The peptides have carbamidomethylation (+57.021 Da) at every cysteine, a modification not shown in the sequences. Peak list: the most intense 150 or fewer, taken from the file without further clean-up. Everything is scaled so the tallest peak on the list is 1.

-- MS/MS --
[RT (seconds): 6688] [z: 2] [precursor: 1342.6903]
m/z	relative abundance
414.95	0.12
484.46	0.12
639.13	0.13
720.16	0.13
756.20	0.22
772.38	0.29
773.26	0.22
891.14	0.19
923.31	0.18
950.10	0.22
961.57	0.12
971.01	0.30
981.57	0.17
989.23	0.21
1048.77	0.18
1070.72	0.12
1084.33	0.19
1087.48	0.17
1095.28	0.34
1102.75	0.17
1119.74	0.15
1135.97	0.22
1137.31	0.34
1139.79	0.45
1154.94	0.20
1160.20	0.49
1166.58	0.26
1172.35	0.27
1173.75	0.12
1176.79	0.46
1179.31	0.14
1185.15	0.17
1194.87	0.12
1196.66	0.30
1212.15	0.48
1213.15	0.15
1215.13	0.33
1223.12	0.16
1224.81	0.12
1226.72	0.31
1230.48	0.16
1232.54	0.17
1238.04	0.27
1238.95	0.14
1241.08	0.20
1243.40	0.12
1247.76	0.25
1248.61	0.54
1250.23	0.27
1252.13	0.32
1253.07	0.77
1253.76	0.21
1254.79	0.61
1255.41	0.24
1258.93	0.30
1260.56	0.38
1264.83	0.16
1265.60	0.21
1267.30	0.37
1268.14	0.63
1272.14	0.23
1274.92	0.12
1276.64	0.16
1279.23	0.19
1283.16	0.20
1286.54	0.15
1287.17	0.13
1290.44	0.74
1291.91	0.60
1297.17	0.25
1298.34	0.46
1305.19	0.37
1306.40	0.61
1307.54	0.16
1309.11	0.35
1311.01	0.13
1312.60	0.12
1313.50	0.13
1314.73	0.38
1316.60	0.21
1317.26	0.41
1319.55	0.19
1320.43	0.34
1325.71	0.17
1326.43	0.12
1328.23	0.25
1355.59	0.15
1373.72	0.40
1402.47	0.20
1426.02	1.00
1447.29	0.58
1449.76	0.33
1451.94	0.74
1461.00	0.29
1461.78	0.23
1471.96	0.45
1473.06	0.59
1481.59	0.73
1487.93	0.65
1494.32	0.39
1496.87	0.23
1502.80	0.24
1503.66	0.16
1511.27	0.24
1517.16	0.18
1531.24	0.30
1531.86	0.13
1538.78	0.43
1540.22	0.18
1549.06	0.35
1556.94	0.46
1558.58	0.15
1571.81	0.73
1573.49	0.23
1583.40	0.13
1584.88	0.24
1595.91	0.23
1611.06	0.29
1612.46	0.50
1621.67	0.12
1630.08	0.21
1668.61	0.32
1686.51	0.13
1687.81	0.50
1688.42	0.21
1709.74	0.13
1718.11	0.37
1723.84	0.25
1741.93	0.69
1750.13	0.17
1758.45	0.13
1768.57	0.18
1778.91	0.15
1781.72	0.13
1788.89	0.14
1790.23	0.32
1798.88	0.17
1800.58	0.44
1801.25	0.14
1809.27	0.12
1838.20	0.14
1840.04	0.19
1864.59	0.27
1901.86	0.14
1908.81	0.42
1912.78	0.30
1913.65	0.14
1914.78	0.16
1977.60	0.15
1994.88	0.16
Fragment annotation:
772.38 → b(7)
961.57 → y(9)
981.57 → b(9)-NH3
1212.15 → y(23)++
1723.84 → b(16)
1912.78 → y(18)
1913.65 → y(18) iso1
Sequence: FNIQGLVIIGGFEAYTGGLELMEGR
Confidence: low
Neutral mass: 2683.366 Da

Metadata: Proteins were digested with trypsin. MS2 fragmentation method: CID. Fragments were measured at unit resolution, so match them within 0.5 m/z.